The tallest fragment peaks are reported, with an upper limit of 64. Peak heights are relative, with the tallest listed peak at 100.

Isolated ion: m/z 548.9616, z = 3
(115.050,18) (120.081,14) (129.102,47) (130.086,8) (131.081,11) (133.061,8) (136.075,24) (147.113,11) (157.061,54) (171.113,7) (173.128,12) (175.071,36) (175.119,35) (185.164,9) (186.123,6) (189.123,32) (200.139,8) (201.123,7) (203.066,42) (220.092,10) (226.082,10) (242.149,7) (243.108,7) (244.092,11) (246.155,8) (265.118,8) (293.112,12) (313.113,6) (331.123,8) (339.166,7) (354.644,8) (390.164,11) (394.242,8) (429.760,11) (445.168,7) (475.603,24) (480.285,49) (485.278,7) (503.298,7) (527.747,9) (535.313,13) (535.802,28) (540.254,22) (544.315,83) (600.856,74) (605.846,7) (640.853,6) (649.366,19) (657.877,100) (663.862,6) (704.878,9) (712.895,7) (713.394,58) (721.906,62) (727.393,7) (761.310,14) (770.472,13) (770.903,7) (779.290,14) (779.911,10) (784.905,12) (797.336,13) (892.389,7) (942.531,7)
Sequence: SDQNLQTALELTRR
Posterior probability: 99%
Molecular formula: C67H117N23O25; Theoretical neutral mass: 1643.8591 Da; Error: +2.4 ppm; Intensity explained: 56%; Backbone bonds with an ion: 8 of 13; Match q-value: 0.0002; Species: Homo sapiens; Observed mass: 1643.863 Da
Labelled peaks: a2 (175.071) | y1 (175.119) | b2 (203.066) | internal LQ (242.149) | internal QN (243.108) | internal DQ (244.092) | b3-H2O (313.113) | b3 (331.123) | y6++ (394.242) | y7++ (429.760) | b4 (445.168) | y8++ (480.285) | y9-H2O++ (535.313) | y9-NH3++ (535.802) | y9++ (544.315) | y10++ (600.856) | y11-NH3++ (649.366) | y11++ (657.877) | y12-H2O++ (712.895) | y12-NH3++ (713.394) | y12++ (721.906) | y13-NH3++ (770.903) | y8-NH3 (942.531)

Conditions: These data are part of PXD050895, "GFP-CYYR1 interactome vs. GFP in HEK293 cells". The biological material was derived from Homo sapiens. Sample conditions: strain: HEK293; material: cell lysate; extract: GFP-Trap affinity pull-down. Protein digestion was performed with trypsin. Instrument: Q Exactive HF-X (fragmentation by HCD).